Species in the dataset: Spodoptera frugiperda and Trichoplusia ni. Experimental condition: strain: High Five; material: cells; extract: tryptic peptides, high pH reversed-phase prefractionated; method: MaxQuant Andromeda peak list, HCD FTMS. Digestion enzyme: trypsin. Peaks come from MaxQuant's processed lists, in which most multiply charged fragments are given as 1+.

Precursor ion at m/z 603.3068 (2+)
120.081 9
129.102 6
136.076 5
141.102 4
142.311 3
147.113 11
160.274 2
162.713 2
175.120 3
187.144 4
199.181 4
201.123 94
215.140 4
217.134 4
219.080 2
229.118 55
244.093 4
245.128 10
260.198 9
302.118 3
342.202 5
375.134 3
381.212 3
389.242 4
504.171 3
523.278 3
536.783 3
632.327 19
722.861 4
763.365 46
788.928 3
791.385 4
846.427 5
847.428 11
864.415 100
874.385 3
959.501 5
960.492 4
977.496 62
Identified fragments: 147.113 is y1 +K, 260.198 is y2 +L, 389.242 is y3 +E, 632.327 is y5 +NE, 763.365 is y6 +M, 864.415 is y7 +T, 977.496 is y8 +L, 229.118 is b2 +DL, 342.202 is b3 +L, 129.102 is y1-H2O, 536.783 is y9-H2O++, 201.123 is a2, 187.144 is int LT-CO, 215.140 is int LT, 244.093 is int NE, 375.134 is int MNE
Possible sequences:
#1 DLLTMNEELK - confident
Modifications: none; Elemental formula: C51H88N12O19S; Theoretical neutral mass: 1204.6009 Da; Precursor mass error: -1.6 ppm; Share of listed intensity explained: 81%; Bonds covered: 7 of 9; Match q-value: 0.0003; Observed mass: 1204.599 Da; Order taken from the database: D1-L2, N6-E7